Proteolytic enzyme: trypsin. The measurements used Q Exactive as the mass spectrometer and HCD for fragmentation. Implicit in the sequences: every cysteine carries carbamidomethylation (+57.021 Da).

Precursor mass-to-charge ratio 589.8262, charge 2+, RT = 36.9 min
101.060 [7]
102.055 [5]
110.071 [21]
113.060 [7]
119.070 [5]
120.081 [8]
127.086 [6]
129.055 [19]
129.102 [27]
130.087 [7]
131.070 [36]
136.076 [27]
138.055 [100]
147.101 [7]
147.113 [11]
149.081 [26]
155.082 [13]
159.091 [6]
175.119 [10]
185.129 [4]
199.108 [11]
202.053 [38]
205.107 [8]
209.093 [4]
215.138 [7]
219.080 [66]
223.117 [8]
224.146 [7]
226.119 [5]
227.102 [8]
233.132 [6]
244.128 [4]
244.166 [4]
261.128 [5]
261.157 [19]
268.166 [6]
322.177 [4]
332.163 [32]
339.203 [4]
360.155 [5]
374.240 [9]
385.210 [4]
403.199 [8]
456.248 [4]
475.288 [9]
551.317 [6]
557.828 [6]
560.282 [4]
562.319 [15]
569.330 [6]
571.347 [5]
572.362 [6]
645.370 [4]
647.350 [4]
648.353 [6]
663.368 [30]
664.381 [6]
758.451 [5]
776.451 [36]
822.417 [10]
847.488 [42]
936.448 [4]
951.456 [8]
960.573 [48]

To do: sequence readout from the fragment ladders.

In neutral form, the 2+ precursor at m/z 589.8262 has a mass of 1177.638 Da.

The y series goes from the C-terminus, and its starting value is water plus a proton (19.018):
y1 147.113: +128.095 = K
y2 261.157: +114.044 = N
y3 374.240: +113.083 = L/I
y4 475.288: +101.048 = T
y5 562.319: +87.031 = S
y6 663.368: +101.049 = T
y7 776.451: +113.083 = L/I
y8 847.488: +71.037 = A
y9 960.573: +113.085 = L/I
MH+ exceeds the last y ion by 218.07, corresponding to possibly A + M(+15.99), or M + S (order not shown)

From the N-terminus, the b series, with one proton (1.007) as its origin:
b2 219.080: +218.073 = possibly A + M(+15.99), or M + S (order not shown)
b3 332.163: +113.083 = L/I
b4 403.199: +71.036 = A

These steps get as far as (218.073 Da)LALTSTLNK, leaving the gaps open. L = Leu or Ile.

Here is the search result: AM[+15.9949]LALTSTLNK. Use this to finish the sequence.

218.073 Da is AM[+15.9949], whose residues add up to 218.073.
Total: 1177.638 Da calculated, 1177.638 Da from the precursor.

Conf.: confident
Fragment annotation:
- 129.102: y1-H2O
- 130.087: y1-NH3
- 147.113: y1
- 155.082: b2-CH4SO
- 219.080: b2
- 244.128: y2-NH3
- 261.157: y2
- 268.166: b3-CH4SO
- 332.163: b3
- 339.203: b4-CH4SO
- 374.240: y3
- 403.199: b4
- 475.288: y4
- 557.828: prec-CH4SO^2
- 562.319: y5
- 663.368: y6
- 776.451: y7
- 847.488: y8
- 960.573: y9